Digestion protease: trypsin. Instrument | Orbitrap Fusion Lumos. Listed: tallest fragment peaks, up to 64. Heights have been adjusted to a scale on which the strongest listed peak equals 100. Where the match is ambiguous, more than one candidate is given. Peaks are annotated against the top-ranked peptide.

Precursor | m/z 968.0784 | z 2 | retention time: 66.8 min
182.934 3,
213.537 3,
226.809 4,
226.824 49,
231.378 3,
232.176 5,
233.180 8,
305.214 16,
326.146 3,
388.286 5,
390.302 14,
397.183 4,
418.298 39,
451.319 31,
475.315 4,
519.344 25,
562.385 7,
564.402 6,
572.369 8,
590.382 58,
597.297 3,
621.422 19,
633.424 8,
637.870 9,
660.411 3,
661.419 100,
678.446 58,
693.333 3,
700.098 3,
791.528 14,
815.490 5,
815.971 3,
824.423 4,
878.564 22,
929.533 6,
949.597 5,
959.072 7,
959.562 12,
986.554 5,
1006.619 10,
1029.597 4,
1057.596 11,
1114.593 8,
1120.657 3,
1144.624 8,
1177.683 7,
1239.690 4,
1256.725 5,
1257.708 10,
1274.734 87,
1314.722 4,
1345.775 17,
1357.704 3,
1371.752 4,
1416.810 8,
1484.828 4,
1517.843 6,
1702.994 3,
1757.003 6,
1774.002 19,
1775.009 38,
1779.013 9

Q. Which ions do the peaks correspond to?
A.
m/z 305.21: whole tag
m/z 326.15: int(PGNG)
m/z 390.30: a1
m/z 397.18: int(PGNGA)
m/z 418.30: b1
m/z 451.32: y1
m/z 519.34: b2
m/z 562.39: a3
m/z 564.40: y2
m/z 572.37: b3-H2O
m/z 590.38: b3
m/z 621.42: y3
m/z 633.42: a4
m/z 637.87: y11²⁺
m/z 661.42: b4
m/z 678.45: y4
m/z 791.53: y5
m/z 815.49: b6
m/z 878.56: y6
m/z 929.53: b7
m/z 949.60: y7
m/z 959.07: precursor-H2O²⁺
m/z 959.56: precursor-NH3²⁺
m/z 986.55: b8
m/z 1006.62: y8
m/z 1029.60: a9
m/z 1057.60: b9
m/z 1120.66: y9
m/z 1144.62: b10
m/z 1177.68: y10
m/z 1239.69: b11-H2O
m/z 1256.73: y11-H2O
m/z 1257.71: b11
m/z 1274.73: y11
m/z 1314.72: b12
m/z 1345.78: y12
m/z 1371.75: b13
m/z 1416.81: y13
m/z 1484.83: b14
m/z 1517.84: y14

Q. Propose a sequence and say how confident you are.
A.
1. (+304.21)-LTAAPGNGASIGGLK(+304.21) - 99%

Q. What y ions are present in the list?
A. y1, y2, y3, y4, y5, y6, y7, y8, y9, y10, y11, y12, y13 and y14.

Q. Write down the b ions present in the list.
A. b1, b2, b3, b4, b6, b7, b8, b9, b10, b11, b12, b13 and b14.

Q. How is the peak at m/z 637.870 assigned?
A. The signal at m/z 637.870 is annotated y11²⁺: the last 11 residues (PGNGASIGGLK), charge 2+.